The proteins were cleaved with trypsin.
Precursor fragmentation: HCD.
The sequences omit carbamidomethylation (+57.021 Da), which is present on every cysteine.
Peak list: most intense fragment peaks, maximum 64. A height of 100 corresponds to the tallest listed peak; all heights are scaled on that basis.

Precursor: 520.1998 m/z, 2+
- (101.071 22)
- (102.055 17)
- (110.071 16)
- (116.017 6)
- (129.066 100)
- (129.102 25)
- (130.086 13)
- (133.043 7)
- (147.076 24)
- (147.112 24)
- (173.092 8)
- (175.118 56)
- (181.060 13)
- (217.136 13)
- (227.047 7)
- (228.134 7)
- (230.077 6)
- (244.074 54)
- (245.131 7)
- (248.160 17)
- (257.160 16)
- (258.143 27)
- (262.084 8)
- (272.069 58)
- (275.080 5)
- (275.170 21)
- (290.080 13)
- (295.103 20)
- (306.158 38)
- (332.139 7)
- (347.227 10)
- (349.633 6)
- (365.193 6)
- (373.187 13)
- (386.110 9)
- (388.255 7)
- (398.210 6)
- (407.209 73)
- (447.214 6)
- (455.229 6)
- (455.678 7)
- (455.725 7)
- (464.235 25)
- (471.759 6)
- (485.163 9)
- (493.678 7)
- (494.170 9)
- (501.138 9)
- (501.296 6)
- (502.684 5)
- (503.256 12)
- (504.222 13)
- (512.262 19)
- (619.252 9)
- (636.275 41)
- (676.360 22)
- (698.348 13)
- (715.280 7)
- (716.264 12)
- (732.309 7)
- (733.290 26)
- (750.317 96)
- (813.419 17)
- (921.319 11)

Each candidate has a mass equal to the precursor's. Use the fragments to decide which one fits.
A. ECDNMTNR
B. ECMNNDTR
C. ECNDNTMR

It is C, ECNDNTMR. Matched b and y ions by option: 4 for A, 4 for B and 7 for C.

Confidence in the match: 99%
Annotated peaks:
175.12,y1+
306.16,y2+
407.21,y3+
636.28,y5+
750.32,y6+
455.68,y7++
290.08,b2+
504.22,y4-NH3+
619.25,y5-NH3+
732.31,y6-H2O+
733.29,y6-NH3+
272.07,b2-H2O+
386.11,b3-H2O+
501.14,b4-H2O+
102.06,a1+
262.08,a2+
230.08,internal ND
275.08,internal CN
133.04,imm C(cam)
Probable second peptide in the scan: INHSNQSIK (2+), giving y1+ 147.11, b2+ 228.13, y3+ 347.23, b3+ 365.19, y6+ 676.36, y7+ 813.42